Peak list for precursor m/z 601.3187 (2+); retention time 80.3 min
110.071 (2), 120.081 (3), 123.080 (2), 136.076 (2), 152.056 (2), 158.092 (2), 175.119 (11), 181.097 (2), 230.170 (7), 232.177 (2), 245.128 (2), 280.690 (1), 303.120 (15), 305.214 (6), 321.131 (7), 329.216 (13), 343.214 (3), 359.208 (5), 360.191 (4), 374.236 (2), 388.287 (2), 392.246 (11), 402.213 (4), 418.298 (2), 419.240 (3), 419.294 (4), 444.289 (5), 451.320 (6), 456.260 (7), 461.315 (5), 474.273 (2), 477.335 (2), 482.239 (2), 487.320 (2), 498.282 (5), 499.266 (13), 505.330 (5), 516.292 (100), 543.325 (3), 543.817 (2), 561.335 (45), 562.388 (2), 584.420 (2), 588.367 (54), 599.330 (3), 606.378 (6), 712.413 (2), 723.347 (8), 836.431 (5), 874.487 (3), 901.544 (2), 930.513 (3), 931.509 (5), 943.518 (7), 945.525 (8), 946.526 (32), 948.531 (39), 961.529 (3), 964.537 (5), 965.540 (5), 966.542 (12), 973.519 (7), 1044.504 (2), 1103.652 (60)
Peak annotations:
175.119: y1 +R
419.240: y3 +PF
516.292: y4 +P
392.246: b1 +(tmtpro)-S
505.330: b2 +L
158.092: y1-NH3
402.213: y3-NH3
498.282: y4-H2O
499.266: y4-NH3
599.330: y5-H3PO4
712.413: y6-H3PO4
487.320: b2-H2O
588.367: b3-H3PO4
477.335: a2
120.081: imm. F
305.214: intact tag
Candidate: (tmtpro)-SLT(ph)PPFR
Confidence: secure, 99%
Mods: a TMTpro tag on the N-terminus and phosphorylation on T3
Formula: C46[13C]7H86N11[15N]2O16P
Taxon: Mus musculus
Precursor neutral mass: 1200.623 Da
Residues whose order the peaks leave open: P5-F6

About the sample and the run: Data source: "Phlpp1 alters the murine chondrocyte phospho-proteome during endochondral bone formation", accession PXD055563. Source organism: Mus musculus. The peptides result from digestion with trypsin. Which instrument? Orbitrap Fusion Lumos.